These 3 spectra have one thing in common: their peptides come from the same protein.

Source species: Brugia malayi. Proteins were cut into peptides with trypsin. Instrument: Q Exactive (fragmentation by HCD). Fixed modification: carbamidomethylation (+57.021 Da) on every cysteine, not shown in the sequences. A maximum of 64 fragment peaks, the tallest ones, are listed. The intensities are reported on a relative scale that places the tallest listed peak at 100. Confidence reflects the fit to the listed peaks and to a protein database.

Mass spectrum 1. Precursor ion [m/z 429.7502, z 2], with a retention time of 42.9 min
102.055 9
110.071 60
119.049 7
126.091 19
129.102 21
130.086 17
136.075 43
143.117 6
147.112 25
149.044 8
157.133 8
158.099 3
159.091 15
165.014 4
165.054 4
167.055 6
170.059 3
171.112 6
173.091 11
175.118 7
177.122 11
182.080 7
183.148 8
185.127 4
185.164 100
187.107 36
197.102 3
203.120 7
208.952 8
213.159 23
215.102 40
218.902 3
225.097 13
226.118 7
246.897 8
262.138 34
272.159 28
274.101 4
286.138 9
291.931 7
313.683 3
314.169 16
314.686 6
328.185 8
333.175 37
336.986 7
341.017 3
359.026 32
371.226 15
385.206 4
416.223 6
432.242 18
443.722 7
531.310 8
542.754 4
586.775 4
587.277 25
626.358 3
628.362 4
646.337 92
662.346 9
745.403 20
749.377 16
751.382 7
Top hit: LVDVVADK (0.99)
Explained peaks: 185.164 [a2] | 646.337 [y6] | 333.175 [y3] | 262.138 [y2] | 147.112 [y1] | 213.159 [b2] | 129.102 [y1-H2O] | 745.403 [y7] | 432.242 [y4] | 130.086 [y1-NH3] | 314.169 [internal VDV] | 286.138 [internal VAD] | 328.185 [b3] | 531.310 [y5] | 385.206 [internal DVVA]

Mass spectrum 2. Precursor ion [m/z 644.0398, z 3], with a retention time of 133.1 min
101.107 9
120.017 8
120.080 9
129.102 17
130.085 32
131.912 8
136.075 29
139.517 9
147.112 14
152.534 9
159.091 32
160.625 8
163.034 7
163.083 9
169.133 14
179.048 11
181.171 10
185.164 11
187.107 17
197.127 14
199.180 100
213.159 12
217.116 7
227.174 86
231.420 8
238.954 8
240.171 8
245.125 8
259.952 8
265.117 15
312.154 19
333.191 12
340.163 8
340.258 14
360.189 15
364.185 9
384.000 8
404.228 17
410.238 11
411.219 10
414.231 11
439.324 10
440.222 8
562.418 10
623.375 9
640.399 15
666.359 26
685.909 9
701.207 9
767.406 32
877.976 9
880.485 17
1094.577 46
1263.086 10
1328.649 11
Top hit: LLIVSNPVDVLTYVAWK (0.99)
Explained peaks: 199.180 [a2] | 227.174 [b2] | 1094.577 [y9] | 767.406 [y6] | 130.085 [y1-NH3] | 159.091 [imm W] | 136.075 [imm Y] | 666.359 [y5] | 312.154 [internal PVD] | 404.228 [y3] | 187.107 [internal VS] | 880.485 [y7] | 129.102 [y1-H2O] | 265.117 [internal TY] | 640.399 [b6] | 197.127 [internal PV] | 340.258 [b3] | 169.133 [internal PV-CO] | 147.112 [y1] | 213.159 [internal IV] | 333.191 [y2] | 414.231 [internal IVSN] | 185.164 [internal IV-CO] | 411.219 [internal PVDV] | 439.324 [b4] | 101.107 [imm K] | 623.375 [b6-NH3] | 364.185 [internal TYV]

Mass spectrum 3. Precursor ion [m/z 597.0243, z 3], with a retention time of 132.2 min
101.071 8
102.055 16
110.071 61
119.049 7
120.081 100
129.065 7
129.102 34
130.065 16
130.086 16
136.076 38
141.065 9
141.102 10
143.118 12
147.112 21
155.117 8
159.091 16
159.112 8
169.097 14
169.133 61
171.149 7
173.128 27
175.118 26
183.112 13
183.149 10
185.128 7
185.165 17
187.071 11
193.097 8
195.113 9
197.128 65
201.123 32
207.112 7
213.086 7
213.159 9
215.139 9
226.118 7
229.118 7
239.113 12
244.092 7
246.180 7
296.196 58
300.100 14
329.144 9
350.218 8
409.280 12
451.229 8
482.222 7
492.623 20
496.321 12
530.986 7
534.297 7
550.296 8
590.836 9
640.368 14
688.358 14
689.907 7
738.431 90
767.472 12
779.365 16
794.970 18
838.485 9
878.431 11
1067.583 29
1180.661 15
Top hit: LSLPVVLGENGITHIVK (0.99)
Explained peaks: 738.431 [y14++] | 110.071 [imm H] | 296.196 [b3-H2O] | 129.102 [y1-H2O] | 201.123 [b2] | 1067.583 [y10] | 173.128 [a2] | 147.112 [y1] | 492.623 [y14+++] | 794.970 [y15++] | 130.086 [y1-NH3] | 102.055 [imm E] | 1180.661 [y11] | 640.368 [y12++] | 183.112 [b2-H2O] | 496.321 [y4] | 767.472 [y7] | 409.280 [internal LPVV] | 590.836 [y11++] | 838.485 [y16++] | 350.218 [internal HIV] | 689.907 [y13++] | 246.180 [y2] | 534.297 [y10++]

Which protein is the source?
L-lactate dehydrogenase (Bma-ldh-1, A0A0I9N7Y1).

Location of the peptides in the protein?
LVDVVADK (68-75), LLIVSNPVDVLTYVAWK (151-167), LSLPVVLGENGITHIVK (308-324).

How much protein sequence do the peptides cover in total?
42 of 352 amino acid residues (12%).